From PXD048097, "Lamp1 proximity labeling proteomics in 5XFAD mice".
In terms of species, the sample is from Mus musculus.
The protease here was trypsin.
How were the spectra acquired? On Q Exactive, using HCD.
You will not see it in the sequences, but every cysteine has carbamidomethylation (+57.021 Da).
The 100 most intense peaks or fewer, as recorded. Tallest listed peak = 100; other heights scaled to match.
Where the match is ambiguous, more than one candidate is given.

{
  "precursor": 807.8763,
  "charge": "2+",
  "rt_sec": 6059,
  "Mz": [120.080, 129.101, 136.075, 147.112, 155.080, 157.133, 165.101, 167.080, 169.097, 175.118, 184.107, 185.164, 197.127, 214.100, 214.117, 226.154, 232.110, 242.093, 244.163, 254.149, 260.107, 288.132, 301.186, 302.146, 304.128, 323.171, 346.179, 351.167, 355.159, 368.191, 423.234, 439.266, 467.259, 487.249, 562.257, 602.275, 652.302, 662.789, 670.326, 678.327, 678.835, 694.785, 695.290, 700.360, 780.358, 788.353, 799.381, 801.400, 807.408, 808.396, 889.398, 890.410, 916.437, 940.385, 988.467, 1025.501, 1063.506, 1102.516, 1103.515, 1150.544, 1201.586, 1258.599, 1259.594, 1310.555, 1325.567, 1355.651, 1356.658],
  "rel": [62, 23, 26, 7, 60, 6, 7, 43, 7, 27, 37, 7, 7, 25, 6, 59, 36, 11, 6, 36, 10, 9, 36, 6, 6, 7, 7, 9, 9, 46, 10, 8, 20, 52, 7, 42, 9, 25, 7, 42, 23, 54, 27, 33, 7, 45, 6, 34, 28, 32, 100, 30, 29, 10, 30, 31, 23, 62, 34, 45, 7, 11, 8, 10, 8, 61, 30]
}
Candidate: QMPGVNVTWDGEGPK
P(correct): 0.90
Chemical formula: C70H107N19O23S; Calculated mass: 1613.7508 Da; Precursor mass error: -7.9 ppm; Bond coverage: 12 of 14; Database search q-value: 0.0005; Source protein: Pyruvate dehydrogenase protein X component, mitochondrial (Pdhx, Q8BKZ9); Residues: 342-356; Measured neutral mass: 1613.738 Da
Fragment assignments: 129.101 = y1-H2O, 147.112 = y1, 226.154 = y2-H2O, 232.110 = a2, 242.093 = b2-H2O, 244.163 = y2, 254.149 = internal PGV, 260.107 = b2, 301.186 = y3, 368.191 = internal PGVN, 467.259 = internal PGVNV, 487.249 = y5, 602.275 = y6, 678.327 = y13(2+), 678.835 = y13(2+)+i, 788.353 = y7, 889.398 = y8, 988.467 = y9, 1102.516 = y10, 1103.515 = y10+i, 1201.586 = y11, 1258.599 = y12, 1259.594 = y12+i, 1355.651 = y13, 1356.658 = y13+i